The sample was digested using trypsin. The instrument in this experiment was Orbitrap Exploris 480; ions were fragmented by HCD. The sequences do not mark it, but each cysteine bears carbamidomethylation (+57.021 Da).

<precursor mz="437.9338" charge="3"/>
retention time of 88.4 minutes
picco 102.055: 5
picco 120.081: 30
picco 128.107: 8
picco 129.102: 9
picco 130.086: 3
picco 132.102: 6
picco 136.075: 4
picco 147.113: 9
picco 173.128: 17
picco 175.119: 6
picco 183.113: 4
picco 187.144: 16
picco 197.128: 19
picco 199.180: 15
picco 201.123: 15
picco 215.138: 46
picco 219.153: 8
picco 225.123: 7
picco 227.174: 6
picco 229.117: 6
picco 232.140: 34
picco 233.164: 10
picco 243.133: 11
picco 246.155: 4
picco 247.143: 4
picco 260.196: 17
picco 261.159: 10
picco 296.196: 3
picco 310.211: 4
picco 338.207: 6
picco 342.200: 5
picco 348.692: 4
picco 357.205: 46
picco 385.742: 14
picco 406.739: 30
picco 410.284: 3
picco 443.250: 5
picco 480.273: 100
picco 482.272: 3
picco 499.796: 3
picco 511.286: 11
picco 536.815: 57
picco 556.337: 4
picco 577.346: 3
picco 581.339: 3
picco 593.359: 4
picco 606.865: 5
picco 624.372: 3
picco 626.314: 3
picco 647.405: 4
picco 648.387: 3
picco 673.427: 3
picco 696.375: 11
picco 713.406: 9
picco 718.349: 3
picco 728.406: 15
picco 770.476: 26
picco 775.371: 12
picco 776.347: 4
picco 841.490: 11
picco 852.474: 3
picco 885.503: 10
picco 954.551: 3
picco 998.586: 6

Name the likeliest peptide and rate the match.
VTLLDPGKLDLK
Confidence: very high

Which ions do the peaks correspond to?
770.476 -> y7+, 260.196 -> y2+, 173.128 -> a2+, 201.123 -> b2+, 385.742 -> y7++, 885.503 -> y8+, 129.102 -> y1-H2O+, 147.113 -> y1+, 998.586 -> y9+, 606.865 -> y11++, 443.250 -> y8++, 183.113 -> b2-H2O+, 556.337 -> y10++, 673.427 -> y6+, 130.086 -> y1-NH3+, 296.196 -> b3-H2O+, 499.796 -> y9++

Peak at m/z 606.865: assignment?
The ion y11++ gives the peak at m/z 606.865; it corresponds to the last 11 residues (TLLDPGKLDLK), charge 2+.